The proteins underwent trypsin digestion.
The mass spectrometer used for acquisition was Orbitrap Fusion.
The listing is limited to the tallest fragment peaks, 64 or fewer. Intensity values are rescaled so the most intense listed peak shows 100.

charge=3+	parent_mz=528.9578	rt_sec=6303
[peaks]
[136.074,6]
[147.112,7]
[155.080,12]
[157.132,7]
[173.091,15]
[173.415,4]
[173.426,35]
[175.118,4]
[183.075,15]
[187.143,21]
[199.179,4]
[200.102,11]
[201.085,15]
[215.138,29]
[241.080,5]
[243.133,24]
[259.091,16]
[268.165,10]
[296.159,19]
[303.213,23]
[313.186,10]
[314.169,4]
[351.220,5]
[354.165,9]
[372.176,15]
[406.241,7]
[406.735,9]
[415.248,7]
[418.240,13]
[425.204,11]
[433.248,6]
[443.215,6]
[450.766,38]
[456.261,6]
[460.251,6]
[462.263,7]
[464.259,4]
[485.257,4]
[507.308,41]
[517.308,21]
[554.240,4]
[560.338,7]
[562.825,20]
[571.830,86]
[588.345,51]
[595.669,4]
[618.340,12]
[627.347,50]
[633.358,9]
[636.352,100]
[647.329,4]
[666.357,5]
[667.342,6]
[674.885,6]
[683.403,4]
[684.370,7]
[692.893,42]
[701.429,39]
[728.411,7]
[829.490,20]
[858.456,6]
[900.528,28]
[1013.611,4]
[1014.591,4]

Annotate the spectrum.
147.112 = y1, 173.091 = a2, 183.075 = b2-H2O, 200.102 = internal AQ, 201.085 = b2, 215.138 = internal LE-CO, 241.080 = internal EE-H2O, 243.133 = internal LE, 259.091 = internal EE, 296.159 = b3-H2O, 303.213 = y2, 313.186 = internal IAQ, 314.169 = b3, 351.220 = y6 2+, 354.165 = internal LEE-H2O, 372.176 = internal LEE, 406.241 = y7-H2O 2+, 406.735 = y7-NH3 2+, 415.248 = y7 2+, 418.240 = y3, 425.204 = b4-H2O, 443.215 = b4, 450.766 = y8 2+, 462.263 = y12 3+, 485.257 = internal LEEI, 507.308 = y9 2+, 517.308 = y4, 554.240 = b5-H2O, 562.825 = y10-H2O 2+, 571.830 = y10 2+, 588.345 = y5, 627.347 = y11-H2O 2+, 636.352 = y11 2+, 692.893 = y12 2+, 701.429 = y6, 728.411 = y13 2+, 829.490 = y7, 900.528 = y8, 1013.611 = y9

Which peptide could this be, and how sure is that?
EALEEIAQLAVDRK [99%]